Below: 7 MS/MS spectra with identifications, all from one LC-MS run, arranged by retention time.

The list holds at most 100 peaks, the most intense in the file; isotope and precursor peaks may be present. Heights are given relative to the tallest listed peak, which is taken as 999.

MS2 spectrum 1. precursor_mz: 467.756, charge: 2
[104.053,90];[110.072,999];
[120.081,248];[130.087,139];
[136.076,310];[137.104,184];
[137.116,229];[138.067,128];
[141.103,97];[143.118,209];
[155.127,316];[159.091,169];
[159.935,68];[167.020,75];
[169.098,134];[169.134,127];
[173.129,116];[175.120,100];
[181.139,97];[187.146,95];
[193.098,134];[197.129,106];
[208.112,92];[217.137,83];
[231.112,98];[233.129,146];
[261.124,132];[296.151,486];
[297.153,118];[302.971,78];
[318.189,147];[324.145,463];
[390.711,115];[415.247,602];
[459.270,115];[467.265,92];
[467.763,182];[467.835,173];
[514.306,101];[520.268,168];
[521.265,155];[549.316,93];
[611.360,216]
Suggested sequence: HWPVPYK[Label:13C(6)15N(2)]
Match probability: 0.99
PTMs: a heavy SILAC label on K7
Chemical formula: C41[13C]6H63N9[15N]2O9
Intensity explained: 62%
Protein: Bis(monoacylglycero)phosphate synthase CLN5 (CLN5, O75503)
Peaks accounted for: 155.127 -> y1, 318.189 -> y2, 415.247 -> y3, 514.306 -> y4, 611.360 -> y5, 324.145 -> b2, 520.268 -> b4, 137.116 -> y1-18, 390.711 -> y6-17^2, 296.151 -> a2, 169.134 -> int(PV-28), 197.129 -> int(PV), 233.129 -> int(PY-28), 261.124 -> int(PY), 110.072 -> imm(H), 136.076 -> imm(Y), 159.091 -> imm(W), 297.153 -> a2 isotope

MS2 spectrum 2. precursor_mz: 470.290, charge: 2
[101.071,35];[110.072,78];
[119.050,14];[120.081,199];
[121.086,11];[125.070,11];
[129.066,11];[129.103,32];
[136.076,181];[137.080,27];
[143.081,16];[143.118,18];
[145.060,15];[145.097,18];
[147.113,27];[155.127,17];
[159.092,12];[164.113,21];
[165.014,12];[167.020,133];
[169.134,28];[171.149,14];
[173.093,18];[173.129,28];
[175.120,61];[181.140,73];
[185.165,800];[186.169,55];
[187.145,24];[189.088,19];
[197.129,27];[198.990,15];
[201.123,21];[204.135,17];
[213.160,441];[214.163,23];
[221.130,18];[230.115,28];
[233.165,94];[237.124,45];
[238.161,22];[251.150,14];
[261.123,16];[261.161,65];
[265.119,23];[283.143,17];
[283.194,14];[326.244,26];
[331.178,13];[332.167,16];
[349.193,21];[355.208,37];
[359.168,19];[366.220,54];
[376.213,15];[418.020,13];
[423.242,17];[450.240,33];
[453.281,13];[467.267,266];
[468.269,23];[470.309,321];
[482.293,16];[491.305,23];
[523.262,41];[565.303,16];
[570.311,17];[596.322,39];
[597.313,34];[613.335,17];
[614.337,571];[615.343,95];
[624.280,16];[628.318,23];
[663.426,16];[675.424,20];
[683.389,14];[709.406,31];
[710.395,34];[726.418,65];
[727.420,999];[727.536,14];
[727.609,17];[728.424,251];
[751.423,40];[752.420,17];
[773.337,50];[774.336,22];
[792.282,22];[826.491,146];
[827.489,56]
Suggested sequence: IVIFTQGR[Label:13C(6)]
Match probability: 0.99
PTMs: a heavy SILAC label on R8
Chemical formula: C37[13C]6H72N12O11
Intensity explained: 70%
Protein: Adenosine kinase (ADK, P55263)
Peaks accounted for: 181.140 -> y1, 238.161 -> y2, 366.220 -> y3, 467.267 -> y4, 614.337 -> y5, 727.420 -> y6, 826.491 -> y7, 213.160 -> b2, 326.244 -> b3, 164.113 -> y1-17, 349.193 -> y3-17, 450.240 -> y4-17, 596.322 -> y5-18, 597.313 -> y5-17, 709.406 -> y6-18, 710.395 -> y6-17, 355.208 -> y6-18^2, 185.165 -> a2, 230.115 -> int(TQ), 233.165 -> int(IF-28), 261.161 -> int(IF), 101.071 -> imm(Q), 120.081 -> imm(F), 121.086 -> imm(F) isotope, 186.169 -> a2 isotope, 214.163 -> b2 isotope, 468.269 -> y4 isotope, 615.343 -> y5 isotope, 728.424 -> y6 isotope, 827.489 -> y7 isotope

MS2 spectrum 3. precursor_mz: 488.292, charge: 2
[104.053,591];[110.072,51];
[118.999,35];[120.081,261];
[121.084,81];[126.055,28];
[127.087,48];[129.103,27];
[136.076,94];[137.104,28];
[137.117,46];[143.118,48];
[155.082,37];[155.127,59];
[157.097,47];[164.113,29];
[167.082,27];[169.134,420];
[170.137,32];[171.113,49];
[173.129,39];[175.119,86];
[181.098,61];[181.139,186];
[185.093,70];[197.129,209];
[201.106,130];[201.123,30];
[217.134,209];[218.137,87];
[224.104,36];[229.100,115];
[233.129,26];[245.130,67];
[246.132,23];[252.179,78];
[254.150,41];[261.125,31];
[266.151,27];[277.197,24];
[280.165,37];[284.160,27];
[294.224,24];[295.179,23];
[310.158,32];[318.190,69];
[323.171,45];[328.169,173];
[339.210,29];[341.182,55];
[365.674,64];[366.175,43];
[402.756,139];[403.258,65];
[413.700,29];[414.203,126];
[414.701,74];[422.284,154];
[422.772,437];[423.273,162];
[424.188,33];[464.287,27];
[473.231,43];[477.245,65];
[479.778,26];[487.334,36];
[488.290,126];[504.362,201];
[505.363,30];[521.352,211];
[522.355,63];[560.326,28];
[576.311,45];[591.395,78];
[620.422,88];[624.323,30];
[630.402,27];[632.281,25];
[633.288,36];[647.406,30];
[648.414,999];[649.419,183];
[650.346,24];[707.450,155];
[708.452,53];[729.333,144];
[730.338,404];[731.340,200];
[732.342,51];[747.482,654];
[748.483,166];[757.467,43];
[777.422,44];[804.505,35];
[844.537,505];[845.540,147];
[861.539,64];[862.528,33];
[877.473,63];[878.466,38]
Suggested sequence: MPVGSPLLR[Label:13C(6)]
Match probability: 0.99
PTMs: a heavy SILAC label on R9
Chemical formula: C37[13C]6H76N12O11S
Intensity explained: 56%
Protein: Large ribosomal subunit protein mL66 (MRPS18A, Q9NVS2)
Peaks accounted for: 181.139 -> y1, 294.224 -> y2, 504.362 -> y4, 591.395 -> y5, 648.414 -> y6, 747.482 -> y7, 844.537 -> y8, 422.772 -> y8^2, 229.100 -> b2, 328.169 -> b3, 164.113 -> y1-17, 277.197 -> y2-17, 630.402 -> y6-18, 310.158 -> b3-18, 201.106 -> a2, 479.778 -> parent-17^2, 488.290 -> parent^2, 129.103 -> int(VG-28), 157.097 -> int(VG), 167.082 -> int(SP-18), 169.134 -> int(PV-28), 185.093 -> int(SP), 197.129 -> int(PV), 254.150 -> int(PVG), 341.182 -> int(PVGS), 104.053 -> imm(M), 170.137 -> int(PV-28) isotope, 423.273 -> y8^2 isotope, 505.363 -> y4 isotope, 649.419 -> y6 isotope, 748.483 -> y7 isotope, 845.540 -> y8 isotope

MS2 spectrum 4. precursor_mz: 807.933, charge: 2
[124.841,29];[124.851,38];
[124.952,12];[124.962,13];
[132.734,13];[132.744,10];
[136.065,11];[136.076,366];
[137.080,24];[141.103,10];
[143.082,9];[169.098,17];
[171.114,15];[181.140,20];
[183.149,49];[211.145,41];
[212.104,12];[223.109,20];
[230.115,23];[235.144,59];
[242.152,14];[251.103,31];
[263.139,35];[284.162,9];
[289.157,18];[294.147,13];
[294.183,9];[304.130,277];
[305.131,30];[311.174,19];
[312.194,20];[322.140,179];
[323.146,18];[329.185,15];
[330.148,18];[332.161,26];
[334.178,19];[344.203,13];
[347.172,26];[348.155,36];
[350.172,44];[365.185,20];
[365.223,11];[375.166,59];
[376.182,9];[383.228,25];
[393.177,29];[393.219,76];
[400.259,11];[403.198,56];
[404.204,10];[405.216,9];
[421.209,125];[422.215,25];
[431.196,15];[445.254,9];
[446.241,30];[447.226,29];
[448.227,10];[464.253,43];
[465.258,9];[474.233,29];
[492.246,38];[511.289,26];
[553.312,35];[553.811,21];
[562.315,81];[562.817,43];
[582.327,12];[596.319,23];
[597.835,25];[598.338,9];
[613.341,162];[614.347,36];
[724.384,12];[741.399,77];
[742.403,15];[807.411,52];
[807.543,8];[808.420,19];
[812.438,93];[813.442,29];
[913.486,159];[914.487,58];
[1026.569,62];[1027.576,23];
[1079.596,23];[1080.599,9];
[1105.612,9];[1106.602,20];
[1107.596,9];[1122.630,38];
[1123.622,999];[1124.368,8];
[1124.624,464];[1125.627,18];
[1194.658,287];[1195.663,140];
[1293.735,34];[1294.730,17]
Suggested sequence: ASYVAPLTAQPATYR[Label:13C(6)]
Match probability: 0.99
PTMs: a heavy SILAC label on R15
Chemical formula: C67[13C]6H113N19O22
Intensity explained: 85%
Protein: RNA-binding protein 14 (RBM14, Q96PK6)
Peaks accounted for: 181.140 -> y1, 344.203 -> y2, 445.254 -> y3, 613.341 -> y5, 741.399 -> y6, 812.438 -> y7, 913.486 -> y8, 1026.569 -> y9, 1123.622 -> y10, 562.315 -> y10^2, 1194.658 -> y11, 597.835 -> y11^2, 1293.735 -> y12, 322.140 -> b3, 421.209 -> b4, 492.246 -> b5, 596.319 -> y5-17, 1105.612 -> y10-18, 1106.602 -> y10-17, 553.312 -> y10-18^2, 304.130 -> b3-18, 403.198 -> b4-18, 474.233 -> b5-18, 294.147 -> a3, 464.253 -> a5, 141.103 -> int(AP-28), 169.098 -> int(AP), 171.114 -> int(VA), 183.149 -> int(PL-28), 211.145 -> int(PL), 223.109 -> int(SY-28), 235.144 -> int(YV-28), 251.103 -> int(SY), 263.139 -> int(YV), 294.183 -> int(PLT-18), 312.194 -> int(PLT), 332.161 -> int(SYV-18), 334.178 -> int(YVA), 350.172 -> int(SYV), 383.228 -> int(APLT), 511.289 -> int(PLTAQ), 136.076 -> imm(Y), 137.080 -> imm(Y) isotope, 305.131 -> b3-18 isotope, 323.146 -> b3 isotope, 404.204 -> b4-18 isotope, 422.215 -> b4 isotope, 465.258 -> a5 isotope, 553.811 -> y10-18^2 isotope, 562.817 -> y10^2 isotope, 598.338 -> y11^2 isotope, 614.347 -> y5 isotope, 742.403 -> y6 isotope, 813.442 -> y7 isotope, 914.487 -> y8 isotope, 1027.576 -> y9 isotope, 1107.596 -> y10-17 isotope, 1124.624 -> y10 isotope, 1125.627 -> y10 2nd isotope, 1195.663 -> y11 isotope, 1294.730 -> y12 isotope

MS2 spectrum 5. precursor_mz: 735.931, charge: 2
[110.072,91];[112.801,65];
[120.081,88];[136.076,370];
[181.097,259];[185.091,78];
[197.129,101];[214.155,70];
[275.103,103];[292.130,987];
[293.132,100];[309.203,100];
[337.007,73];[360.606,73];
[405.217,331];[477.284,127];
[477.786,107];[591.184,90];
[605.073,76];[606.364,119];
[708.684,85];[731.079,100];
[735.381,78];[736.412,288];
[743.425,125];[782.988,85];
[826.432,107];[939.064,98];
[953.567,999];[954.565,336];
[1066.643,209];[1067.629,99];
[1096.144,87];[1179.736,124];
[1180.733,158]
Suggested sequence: YQILPLHSQIPR[Label:13C(6)]
Match probability: 0.90
PTMs: a heavy SILAC label on R12
Chemical formula: C62[13C]6H109N19O17
Intensity explained: 67%
Protein: ATP-dependent RNA helicase A (DHX9, Q08211)
Peaks accounted for: 606.364 -> y5, 743.425 -> y6, 953.567 -> y8, 477.284 -> y8^2, 1066.643 -> y9, 1179.736 -> y10, 292.130 -> b2, 405.217 -> b3, 275.103 -> b2-17, 110.072 -> imm(H), 136.076 -> imm(Y), 293.132 -> b2 isotope, 477.786 -> y8^2 isotope, 954.565 -> y8 isotope, 1180.733 -> y10 isotope

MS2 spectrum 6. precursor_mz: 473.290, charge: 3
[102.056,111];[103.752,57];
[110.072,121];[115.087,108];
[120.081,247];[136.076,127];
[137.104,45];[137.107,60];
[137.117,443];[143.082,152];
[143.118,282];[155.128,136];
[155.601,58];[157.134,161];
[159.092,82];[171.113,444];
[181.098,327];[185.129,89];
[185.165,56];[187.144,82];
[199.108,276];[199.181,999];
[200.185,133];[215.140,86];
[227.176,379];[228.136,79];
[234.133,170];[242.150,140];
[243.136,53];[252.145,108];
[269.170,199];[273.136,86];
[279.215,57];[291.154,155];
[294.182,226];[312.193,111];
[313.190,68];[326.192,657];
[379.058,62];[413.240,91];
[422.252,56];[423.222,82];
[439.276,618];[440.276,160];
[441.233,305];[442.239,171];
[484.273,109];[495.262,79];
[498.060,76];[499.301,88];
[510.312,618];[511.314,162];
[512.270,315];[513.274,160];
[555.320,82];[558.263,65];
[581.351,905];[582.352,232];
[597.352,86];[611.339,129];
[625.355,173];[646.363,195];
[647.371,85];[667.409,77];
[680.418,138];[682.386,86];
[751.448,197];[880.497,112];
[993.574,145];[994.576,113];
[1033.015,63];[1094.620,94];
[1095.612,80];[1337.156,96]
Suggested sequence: ILPTLEAVAALGNK[Label:13C(6)15N(2)]
Match probability: 0.99
PTMs: a heavy SILAC label on K14
Chemical formula: C58[13C]6H112N14[15N]2O19
Intensity explained: 78%
Protein: Interleukin enhancer-binding factor 2 (ILF2, Q12905)
Peaks accounted for: 155.128 -> y1, 269.170 -> y2, 326.192 -> y3, 439.276 -> y4, 510.312 -> y5, 581.351 -> y6, 680.418 -> y7, 751.448 -> y8, 880.497 -> y9, 993.574 -> y10, 1094.620 -> y11, 227.176 -> b2, 667.409 -> b6, 137.117 -> y1-18, 252.145 -> y2-17, 422.252 -> y4-17, 199.181 -> a2, 115.087 -> int(AA-28), 143.082 -> int(AA), 143.118 -> int(AV-28), 157.134 -> int(AL-28), 171.113 -> int(AV), 181.098 -> int(PT-18), 185.129 -> int(AL), 187.144 -> int(TL-28), 199.108 -> int(PT), 215.140 -> int(TL), 242.150 -> int(AVA), 243.136 -> int(LE), 294.182 -> int(LPT-18), 312.193 -> int(LPT), 313.190 -> int(AVAA), 413.240 -> int(LEAV), 441.233 -> int(PTLE), 512.270 -> int(PTLEA), 611.339 -> int(PTLEAV), 102.056 -> imm(E), 200.185 -> a2 isotope, 440.276 -> y4 isotope, 442.239 -> int(PTLE) isotope, 511.314 -> y5 isotope, 513.274 -> int(PTLEA) isotope, 582.352 -> y6 isotope, 994.576 -> y10 isotope

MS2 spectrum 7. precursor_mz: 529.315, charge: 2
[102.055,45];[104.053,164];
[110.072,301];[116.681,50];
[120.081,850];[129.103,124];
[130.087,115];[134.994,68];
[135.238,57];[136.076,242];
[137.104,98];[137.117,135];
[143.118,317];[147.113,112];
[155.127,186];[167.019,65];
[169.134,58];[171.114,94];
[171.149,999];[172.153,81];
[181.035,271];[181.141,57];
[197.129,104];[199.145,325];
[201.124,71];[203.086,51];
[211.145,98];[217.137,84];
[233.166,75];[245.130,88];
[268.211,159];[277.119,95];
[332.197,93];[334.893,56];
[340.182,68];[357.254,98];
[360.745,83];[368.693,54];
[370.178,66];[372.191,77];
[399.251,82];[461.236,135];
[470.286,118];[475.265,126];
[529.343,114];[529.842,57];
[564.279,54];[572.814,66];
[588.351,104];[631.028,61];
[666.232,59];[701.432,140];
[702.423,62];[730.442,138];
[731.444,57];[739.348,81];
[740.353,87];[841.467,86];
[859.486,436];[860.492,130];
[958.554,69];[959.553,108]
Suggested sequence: VVEFLAMLK[Label:13C(6)15N(2)]
Match probability: 0.99
PTMs: a heavy SILAC label on K9
Chemical formula: C44[13C]6H84N8[15N]2O12S
Intensity explained: 52%
Protein: Melanoma-associated antigen C1 (MAGEC1, O60732)
Peaks accounted for: 155.127 -> y1, 268.211 -> y2, 399.251 -> y3, 470.286 -> y4, 730.442 -> y6, 859.486 -> y7, 958.554 -> y8, 199.145 -> b2, 137.117 -> y1-18, 841.467 -> y7-18, 171.149 -> a2, 203.086 -> int(AM), 217.137 -> int(ML-28), 245.130 -> int(ML), 277.119 -> int(EF), 332.197 -> int(FLA), 102.055 -> imm(E), 104.053 -> imm(M), 120.081 -> imm(F), 172.153 -> a2 isotope, 731.444 -> y6 isotope, 860.492 -> y7 isotope

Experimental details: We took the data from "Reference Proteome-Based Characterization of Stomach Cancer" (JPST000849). Sample organism: Homo sapiens. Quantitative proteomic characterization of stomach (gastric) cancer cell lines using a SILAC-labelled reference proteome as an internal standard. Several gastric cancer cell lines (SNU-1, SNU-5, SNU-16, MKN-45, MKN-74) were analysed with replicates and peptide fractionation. The sample: strain: SNU-1; material: cells; health: stomach cancer; fraction: fraction 7. Enzyme used for proteolysis: trypsin. Acquisition: HCD on Q Exactive.